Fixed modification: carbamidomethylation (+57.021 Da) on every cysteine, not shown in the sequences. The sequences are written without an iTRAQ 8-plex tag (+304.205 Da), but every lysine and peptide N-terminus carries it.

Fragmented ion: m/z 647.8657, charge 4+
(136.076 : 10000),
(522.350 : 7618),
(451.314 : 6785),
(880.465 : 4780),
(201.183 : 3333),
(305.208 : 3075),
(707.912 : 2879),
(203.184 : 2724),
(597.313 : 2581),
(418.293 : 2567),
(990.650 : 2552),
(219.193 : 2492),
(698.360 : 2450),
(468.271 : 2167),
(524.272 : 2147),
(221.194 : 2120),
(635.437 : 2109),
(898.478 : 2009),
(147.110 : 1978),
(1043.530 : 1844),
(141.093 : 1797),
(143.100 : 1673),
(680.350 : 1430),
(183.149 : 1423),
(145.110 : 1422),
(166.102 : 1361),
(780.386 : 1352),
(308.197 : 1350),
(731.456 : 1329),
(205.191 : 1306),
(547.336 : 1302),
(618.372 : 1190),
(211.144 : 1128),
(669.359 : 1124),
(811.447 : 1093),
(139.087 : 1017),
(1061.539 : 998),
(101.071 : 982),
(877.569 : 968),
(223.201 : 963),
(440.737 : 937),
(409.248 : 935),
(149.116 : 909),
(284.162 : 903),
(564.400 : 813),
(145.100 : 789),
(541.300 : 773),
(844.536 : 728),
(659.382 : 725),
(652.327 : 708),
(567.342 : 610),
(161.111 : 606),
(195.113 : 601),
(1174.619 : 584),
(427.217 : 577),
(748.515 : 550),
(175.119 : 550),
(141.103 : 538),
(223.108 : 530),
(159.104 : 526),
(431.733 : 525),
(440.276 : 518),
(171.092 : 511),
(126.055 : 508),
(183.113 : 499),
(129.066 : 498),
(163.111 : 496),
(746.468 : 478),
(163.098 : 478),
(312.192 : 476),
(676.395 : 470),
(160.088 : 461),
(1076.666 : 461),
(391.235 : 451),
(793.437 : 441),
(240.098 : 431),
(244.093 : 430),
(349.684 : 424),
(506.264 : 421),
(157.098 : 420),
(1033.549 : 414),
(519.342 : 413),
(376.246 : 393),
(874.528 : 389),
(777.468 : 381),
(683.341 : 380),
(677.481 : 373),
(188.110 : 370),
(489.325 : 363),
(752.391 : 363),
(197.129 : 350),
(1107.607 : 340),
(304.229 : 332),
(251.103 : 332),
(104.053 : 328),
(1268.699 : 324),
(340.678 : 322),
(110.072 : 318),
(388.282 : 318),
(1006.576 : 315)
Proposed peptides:
1. YETLSYLPPLTDQQIAK | high, 99%
Monoisotopic mass: 2587.4359 Da
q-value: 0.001
Protein match: Ribulose bisphosphate carboxylase small subunit (rbcS, B0JVL6)
Position in protein: 10-26
Measured neutral mass: 2587.434 Da
Peak annotations: {"imm Q": 101.071, "imm Y": 136.076, "int LP-CO": 183.149, "int PP": 195.113, "int LP": 211.144, "int SY-CO": 223.108, "int DQ": 244.093, "int SY": 251.103, "tag ion": 305.208, "int LPP": 308.197, "int PLT": 312.192, "int PLTD": 427.217, "a1": 440.276, "y1": 451.314, "b1": 468.271, "y2": 522.350, "b2": 597.313, "y3": 635.437, "int PPLTDQ": 652.327, "y9++": 659.382, "b3-H2O": 680.350, "b3": 698.360, "y10++": 707.912, "y4-NH3": 746.468, "b4-H2O": 793.437, "b4": 811.447, "y5-NH3": 874.528, "b5-H2O": 880.465, "b5": 898.478, "y6": 1006.576, "a6": 1033.549, "b6-H2O": 1043.530, "b6": 1061.539, "b7": 1174.619}

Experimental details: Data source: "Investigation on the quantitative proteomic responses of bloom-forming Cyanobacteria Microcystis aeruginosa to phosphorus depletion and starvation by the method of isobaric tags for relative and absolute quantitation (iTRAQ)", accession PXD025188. Source species: Microcystis aeruginosa. Experimental condition: strain: FACHB-905; material: cells; medium: BG-11 with varied phosphorus; time: 7 days; mixed conditions: phosphorus 5.4 mg/L (2 replicates), 0.054 mg/L (3 replicates), 0 mg/L (3 replicates); fraction: SCX fraction 7. Enzyme used for proteolysis: trypsin. Precursors were fragmented using HCD; instrument: Q Exactive HF.